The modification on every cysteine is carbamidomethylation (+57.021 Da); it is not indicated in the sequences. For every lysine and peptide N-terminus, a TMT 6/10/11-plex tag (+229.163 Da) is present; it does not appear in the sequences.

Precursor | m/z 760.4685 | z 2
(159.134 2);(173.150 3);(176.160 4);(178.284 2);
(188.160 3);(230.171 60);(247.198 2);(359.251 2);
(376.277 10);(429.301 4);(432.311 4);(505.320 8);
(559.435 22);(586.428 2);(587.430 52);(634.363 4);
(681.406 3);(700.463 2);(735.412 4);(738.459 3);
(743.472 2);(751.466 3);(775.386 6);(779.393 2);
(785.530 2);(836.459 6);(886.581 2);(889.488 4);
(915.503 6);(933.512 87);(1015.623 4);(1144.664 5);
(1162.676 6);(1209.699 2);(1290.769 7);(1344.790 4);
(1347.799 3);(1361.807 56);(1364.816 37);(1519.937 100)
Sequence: KPTTEEK, 0.99
Formula: C59[13C]12H121N12[15N]3O20
Monoisotopic mass: 1518.9226 Da
Mass error: -0.1 ppm
Share of listed intensity explained: 70%
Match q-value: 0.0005
Source protein: Large ribosomal subunit protein uL4 (Rpl4, Q9D8E6)
Precursor neutral mass: 1518.922 Da
Residues whose order the peaks leave open: none
Peaks accounted for: {"230.171": "tag ion", "359.251": "y(1)-NH3", "376.277": "y(1)", "505.320": "y(2)", "559.435": "a(1)", "587.430": "b(1)", "634.363": "y(3)", "735.412": "y(4)", "751.466": "parent-H2O²⁺", "785.530": "b(3)", "836.459": "y(5)", "886.581": "b(4)", "915.503": "y(6)-H2O", "933.512": "y(6)", "1015.623": "b(5)", "1144.664": "b(6)", "1519.937": "parent"}

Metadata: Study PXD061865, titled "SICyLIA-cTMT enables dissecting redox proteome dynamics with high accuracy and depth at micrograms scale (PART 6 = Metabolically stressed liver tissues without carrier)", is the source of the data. The sample originates from Mus musculus. Conditions of this sample: strain: C57BL/6J background; material: liver; tmt channels: wild type and ob/ob mouse livers. Proteins were digested with trypsin. MS/MS acquired on Orbitrap Fusion Lumos. Peaks come from MaxQuant's processed lists, in which most multiply charged fragments are given as 1+.